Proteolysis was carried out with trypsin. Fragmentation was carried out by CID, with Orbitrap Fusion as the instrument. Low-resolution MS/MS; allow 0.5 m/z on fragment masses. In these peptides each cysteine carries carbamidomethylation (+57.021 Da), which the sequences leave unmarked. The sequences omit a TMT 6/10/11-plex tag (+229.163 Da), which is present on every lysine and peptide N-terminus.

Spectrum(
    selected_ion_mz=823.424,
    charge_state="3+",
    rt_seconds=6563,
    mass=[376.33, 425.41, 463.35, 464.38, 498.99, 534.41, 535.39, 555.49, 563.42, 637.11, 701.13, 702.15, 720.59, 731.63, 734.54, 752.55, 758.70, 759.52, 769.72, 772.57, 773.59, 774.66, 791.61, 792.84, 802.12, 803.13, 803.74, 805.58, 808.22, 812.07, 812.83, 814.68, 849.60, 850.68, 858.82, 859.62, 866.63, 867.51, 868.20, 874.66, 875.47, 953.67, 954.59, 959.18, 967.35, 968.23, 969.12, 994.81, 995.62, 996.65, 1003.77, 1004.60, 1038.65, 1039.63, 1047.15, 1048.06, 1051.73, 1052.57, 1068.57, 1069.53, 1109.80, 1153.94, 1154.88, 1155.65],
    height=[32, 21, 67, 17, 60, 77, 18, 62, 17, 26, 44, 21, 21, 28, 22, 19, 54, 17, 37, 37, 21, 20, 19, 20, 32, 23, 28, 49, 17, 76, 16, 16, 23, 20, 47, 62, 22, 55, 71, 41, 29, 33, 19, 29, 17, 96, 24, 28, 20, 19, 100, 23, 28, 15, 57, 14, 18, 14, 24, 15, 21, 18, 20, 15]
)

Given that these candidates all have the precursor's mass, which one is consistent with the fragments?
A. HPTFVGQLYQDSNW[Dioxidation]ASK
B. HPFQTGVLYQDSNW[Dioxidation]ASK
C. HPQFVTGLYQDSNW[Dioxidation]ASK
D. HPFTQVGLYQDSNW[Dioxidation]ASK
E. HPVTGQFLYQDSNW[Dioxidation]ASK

Choice E, HPVTGQFLYQDSNW[Dioxidation]ASK. Matched b and y ions by option: 22 for A, 22 for B, 21 for C, 22 for D and 24 for E.

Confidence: 90%
Ions assigned: [(376.33, "y1"), (425.41, "b6^2"), (463.35, "y2"), (498.99, "b7^2"), (534.41, "y3"), (555.49, "b8^2"), (563.42, "b3"), (637.11, "b9^2"), (701.13, "b10^2"), (734.54, "y4-18"), (752.55, "y4"), (758.70, "b11^2"), (802.12, "b12^2"), (849.60, "b6"), (858.82, "b13^2"), (866.63, "y5"), (874.66, "y12^2"), (953.67, "y6 or y14^2"), (959.18, "b14-18^2"), (968.23, "b14^2"), (1003.77, "b15^2"), (1047.15, "b16^2"), (1051.73, "y16^2"), (1068.57, "y7"), (1069.53, "y7 iso1"), (1109.80, "b8")]